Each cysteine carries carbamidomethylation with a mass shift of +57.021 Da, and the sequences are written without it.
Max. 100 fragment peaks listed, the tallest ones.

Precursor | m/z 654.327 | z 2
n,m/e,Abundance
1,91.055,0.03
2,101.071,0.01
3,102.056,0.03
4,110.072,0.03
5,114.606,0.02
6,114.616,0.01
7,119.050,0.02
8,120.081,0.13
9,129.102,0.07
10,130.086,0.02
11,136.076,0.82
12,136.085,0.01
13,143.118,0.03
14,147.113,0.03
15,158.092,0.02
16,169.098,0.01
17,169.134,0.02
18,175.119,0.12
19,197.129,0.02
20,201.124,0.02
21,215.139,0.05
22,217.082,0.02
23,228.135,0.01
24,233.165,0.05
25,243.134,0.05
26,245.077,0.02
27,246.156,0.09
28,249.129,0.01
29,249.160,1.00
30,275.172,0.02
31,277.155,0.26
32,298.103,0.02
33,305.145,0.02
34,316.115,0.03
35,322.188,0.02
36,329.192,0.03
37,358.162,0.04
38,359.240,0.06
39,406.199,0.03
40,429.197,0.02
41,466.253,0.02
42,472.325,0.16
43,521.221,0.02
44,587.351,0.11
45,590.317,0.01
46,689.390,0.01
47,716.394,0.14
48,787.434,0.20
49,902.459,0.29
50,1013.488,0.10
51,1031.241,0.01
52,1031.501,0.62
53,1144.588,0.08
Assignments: y1 +R at 175.119 | y2 +A at 246.156 | y3 +I at 359.240 | y4 +L at 472.325 | y5 +D at 587.351 | y6 +E at 716.394 | y7 +A at 787.434 | y8 +D at 902.459 | y9 +E at 1031.501 | y10 +L at 1144.588 | b2 +YL at 277.155 | b3 +E at 406.199 | b4 +D at 521.221 | y1-NH3 at 158.092 | y9-H2O at 1013.488 | a2 at 249.160 | int. LE-CO at 215.139 | int. ED-CO at 217.082 | int. LE at 243.134 | int. ED at 245.077 | int. EDA-H2O at 298.103 | int. EDA at 316.115 | int. LED at 358.162 | int. LEDA at 429.197 | imm. E at 102.056 | imm. Y at 136.076
Candidate: YLEDAEDLIAR (0.99)
Calculated mass: 1306.6405 Da
Explained intensity: 86%
Cleavages seen: 10 of 10
Precursor neutral mass: 1306.639 Da
Residues the ladder does not order: none

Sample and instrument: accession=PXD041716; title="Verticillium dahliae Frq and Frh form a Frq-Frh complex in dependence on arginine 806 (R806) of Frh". The sample was taken from Verticillium dahliae JR2. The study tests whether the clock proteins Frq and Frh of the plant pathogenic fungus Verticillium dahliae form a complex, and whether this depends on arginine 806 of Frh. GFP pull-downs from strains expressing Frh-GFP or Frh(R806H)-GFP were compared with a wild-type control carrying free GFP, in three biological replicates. The peptides come from proteins digested with trypsin. MS instrument: Q Exactive HF | fragmentation: HCD.